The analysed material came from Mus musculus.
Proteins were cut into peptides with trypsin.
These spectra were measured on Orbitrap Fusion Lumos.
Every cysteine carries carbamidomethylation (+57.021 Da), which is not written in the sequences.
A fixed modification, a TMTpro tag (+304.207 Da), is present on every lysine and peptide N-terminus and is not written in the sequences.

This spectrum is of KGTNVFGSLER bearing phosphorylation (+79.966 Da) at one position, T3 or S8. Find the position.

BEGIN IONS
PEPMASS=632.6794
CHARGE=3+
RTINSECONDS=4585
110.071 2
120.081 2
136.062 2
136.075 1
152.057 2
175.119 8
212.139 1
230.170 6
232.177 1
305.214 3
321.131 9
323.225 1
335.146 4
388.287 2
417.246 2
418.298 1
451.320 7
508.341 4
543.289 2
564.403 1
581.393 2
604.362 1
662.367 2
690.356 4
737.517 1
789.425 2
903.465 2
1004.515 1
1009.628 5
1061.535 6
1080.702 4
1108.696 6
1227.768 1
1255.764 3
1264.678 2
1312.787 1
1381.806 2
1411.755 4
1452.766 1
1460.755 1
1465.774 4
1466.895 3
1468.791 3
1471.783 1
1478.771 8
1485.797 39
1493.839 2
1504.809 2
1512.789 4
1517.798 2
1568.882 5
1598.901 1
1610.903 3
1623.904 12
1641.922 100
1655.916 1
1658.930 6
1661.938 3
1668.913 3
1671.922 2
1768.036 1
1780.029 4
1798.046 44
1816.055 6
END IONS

Compatible with b4 at 1009.628, b5 at 1108.696 and b6 at 1255.764: S8. Not compatible: T3. Position of the modification: S8. Written out: KGTNVFGS[Phospho]LER.

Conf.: firm, 99%
Interpreted peaks:
| m/z | ion |
|---|---|
| 175.12 | y1 |
| 417.25 | y3 |
| 737.52 | b1 |
| 1009.63 | b4 |
| 1108.70 | b5 |
| 1255.76 | b6 |
| 1312.79 | b7 |
| 543.29 | y5-H3PO4 |
| 690.36 | y6-H3PO4 |
| 789.43 | y7-H3PO4 |
| 903.47 | y8-H3PO4 |
| 1004.52 | y9-H3PO4 |
| 1061.54 | y10-H3PO4 |
| 1381.81 | b8-H3PO4 |
| 1080.70 | a5 |
| 1227.77 | a6 |
| 120.08 | F immonium |
| 305.21 | intact tag |